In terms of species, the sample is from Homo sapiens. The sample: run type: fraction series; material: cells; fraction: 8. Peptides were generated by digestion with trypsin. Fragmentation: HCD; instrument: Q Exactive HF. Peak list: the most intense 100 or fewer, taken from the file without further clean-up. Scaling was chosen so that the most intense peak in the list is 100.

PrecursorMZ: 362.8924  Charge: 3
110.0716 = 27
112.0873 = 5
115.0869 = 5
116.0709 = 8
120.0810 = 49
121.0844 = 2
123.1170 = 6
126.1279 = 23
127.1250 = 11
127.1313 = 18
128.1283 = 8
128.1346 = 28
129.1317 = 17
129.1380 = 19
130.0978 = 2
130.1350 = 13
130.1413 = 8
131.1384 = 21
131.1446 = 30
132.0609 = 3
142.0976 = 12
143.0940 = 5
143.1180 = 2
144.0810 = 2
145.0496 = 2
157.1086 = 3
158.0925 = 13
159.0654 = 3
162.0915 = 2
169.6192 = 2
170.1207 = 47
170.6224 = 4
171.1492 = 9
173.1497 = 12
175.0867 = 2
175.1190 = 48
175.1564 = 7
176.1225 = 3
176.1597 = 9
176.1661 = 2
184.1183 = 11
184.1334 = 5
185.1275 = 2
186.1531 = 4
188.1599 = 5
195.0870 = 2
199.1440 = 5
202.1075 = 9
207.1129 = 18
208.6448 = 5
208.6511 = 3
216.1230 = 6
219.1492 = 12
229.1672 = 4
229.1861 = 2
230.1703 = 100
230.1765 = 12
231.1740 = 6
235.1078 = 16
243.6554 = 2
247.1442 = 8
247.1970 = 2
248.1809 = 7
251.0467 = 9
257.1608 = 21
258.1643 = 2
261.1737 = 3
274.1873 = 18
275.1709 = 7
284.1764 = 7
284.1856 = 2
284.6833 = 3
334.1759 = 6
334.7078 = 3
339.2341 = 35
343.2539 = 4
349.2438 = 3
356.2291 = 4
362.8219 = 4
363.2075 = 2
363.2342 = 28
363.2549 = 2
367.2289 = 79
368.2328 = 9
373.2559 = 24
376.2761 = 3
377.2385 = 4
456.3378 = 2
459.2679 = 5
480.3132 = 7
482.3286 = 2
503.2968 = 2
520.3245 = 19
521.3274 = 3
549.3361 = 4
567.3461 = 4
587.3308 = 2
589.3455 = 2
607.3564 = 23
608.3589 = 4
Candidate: (+229.16)-HLSFVVR (prob. 99%)
Mods: a TMT 6/10/11-plex tag on the N-terminus; Molecular formula: C48[13C]4H84N13[15N]O11; Monoisotopic mass: 1085.6549 Da; Error: +0.5 ppm; Bond coverage: 6 of 6; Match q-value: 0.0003; Protein: Ubiquitin carboxyl-terminal hydrolase 9X (USP9X, Q93008); Residues whose order the peaks leave open: none
Annotation:
110.0716  immonium H
112.0873  immonium R-NH3
120.0810  immonium F
121.0844  immonium F M+1
126.1279  reporter ion
127.1250  reporter ion
127.1313  reporter ion
128.1283  reporter ion
128.1346  reporter ion
129.1317  reporter ion
129.1380  reporter ion
130.1350  reporter ion
130.1413  reporter ion
131.1384  reporter ion
131.1446  reporter ion
157.1086  y1-H2O
158.0925  y1-NH3
171.1492  int(VV-CO)
175.1190  y1
176.1225  y1 M+1
184.1183  b1++
199.1440  int(VV)
207.1129  int(SF-CO)
219.1492  int(FV-CO)
230.1703  cleaved tag
231.1740  cleaved tag M+1
235.1078  int(SF)
247.1442  int(FV)
257.1608  y2-NH3
258.1643  y2-NH3 M+1
274.1873  y2
275.1709  b3-H2O++
284.1764  b3++
334.1759  int(SFV)
339.2341  a1
356.2291  y3-NH3
367.2289  b1
368.2328  b1 M+1
373.2559  y3
480.3132  b2
503.2968  y4-NH3
520.3245  y4
521.3274  y4 M+1
549.3361  b3-H2O
567.3461  b3
589.3455  y5-H2O
607.3564  y5
608.3589  y5 M+1